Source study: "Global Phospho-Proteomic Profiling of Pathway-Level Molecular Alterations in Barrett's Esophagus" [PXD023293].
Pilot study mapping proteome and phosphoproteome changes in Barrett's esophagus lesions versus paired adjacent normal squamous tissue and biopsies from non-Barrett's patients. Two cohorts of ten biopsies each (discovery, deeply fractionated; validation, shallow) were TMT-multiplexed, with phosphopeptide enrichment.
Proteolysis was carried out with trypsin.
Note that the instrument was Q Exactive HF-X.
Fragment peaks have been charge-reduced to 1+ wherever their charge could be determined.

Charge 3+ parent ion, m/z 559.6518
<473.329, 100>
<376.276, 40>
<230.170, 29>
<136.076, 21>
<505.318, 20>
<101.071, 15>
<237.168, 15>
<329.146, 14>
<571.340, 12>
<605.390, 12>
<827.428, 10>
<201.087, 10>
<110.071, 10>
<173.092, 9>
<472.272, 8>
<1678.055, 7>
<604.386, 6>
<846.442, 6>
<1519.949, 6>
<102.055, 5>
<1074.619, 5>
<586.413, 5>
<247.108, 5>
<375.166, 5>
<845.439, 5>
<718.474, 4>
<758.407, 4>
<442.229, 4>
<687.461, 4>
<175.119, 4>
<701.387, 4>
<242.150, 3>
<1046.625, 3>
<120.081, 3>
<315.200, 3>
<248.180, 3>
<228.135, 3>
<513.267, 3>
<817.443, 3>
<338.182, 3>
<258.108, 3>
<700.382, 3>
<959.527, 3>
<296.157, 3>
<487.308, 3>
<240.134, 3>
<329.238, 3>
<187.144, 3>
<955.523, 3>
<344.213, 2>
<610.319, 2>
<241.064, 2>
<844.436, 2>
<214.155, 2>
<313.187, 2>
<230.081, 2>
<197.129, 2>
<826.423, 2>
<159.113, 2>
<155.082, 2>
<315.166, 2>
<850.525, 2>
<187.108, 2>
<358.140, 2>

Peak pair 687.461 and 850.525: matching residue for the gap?
The difference is 163.064, which corresponds to tyrosine (Y), residue mass 163.063.

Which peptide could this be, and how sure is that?
* AEQLASVQYTLPK[TMT6plex] [99%]

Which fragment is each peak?
101.071  imm(Q)
102.055  imm(E)
136.076  imm(Y)
159.113  internal-SV-CO
173.092  a_2
187.108  internal-SV
201.087  b_2
214.155  internal-QL-CO
228.135  internal-VQ
230.170  whole tag
237.168  y_2^2
242.150  internal-QL
258.108  internal-EQ
313.187  internal-QLA
315.166  internal-SVQ
329.146  b_3
376.276  y_1
442.229  b_4
473.329  y_2
513.267  b_5
586.413  y_3
687.461  y_4
827.428  b_8
850.525  y_5

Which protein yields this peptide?
Tight junction protein 1 (TJP1, Q07157), residues 580 to 592.

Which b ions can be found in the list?
b2, b3, b4, b5 and b8.

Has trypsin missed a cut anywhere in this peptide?
The peptide contains none.